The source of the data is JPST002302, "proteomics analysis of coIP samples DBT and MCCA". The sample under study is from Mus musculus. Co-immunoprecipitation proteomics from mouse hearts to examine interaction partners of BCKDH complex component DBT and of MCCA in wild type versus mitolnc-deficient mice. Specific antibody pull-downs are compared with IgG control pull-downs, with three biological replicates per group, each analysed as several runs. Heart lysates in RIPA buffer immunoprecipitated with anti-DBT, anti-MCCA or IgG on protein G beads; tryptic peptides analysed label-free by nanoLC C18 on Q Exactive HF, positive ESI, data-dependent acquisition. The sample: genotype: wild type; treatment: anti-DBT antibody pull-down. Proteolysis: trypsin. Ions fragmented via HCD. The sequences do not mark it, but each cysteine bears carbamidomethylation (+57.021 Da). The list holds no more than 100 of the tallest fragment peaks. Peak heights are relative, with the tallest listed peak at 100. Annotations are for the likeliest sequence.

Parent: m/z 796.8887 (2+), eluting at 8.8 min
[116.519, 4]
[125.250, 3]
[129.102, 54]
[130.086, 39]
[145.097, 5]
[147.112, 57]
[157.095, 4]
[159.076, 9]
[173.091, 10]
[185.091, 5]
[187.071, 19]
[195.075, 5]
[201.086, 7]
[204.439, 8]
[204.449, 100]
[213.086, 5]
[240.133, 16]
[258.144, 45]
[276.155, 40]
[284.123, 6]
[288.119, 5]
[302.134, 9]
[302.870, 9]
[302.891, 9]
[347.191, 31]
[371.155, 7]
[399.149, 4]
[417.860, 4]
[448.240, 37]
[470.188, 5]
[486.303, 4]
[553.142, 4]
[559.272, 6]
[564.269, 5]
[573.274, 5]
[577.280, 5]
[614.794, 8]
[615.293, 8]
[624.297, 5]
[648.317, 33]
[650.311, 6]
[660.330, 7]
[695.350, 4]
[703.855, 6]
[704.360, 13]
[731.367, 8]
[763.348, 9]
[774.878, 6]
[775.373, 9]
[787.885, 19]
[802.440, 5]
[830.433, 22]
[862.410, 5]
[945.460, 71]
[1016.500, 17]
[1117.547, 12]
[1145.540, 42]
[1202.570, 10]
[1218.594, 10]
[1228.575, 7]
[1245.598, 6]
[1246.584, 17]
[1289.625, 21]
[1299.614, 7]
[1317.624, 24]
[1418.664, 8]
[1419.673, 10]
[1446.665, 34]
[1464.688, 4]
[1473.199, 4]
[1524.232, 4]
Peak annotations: no assignments
Shortlist: no reliable match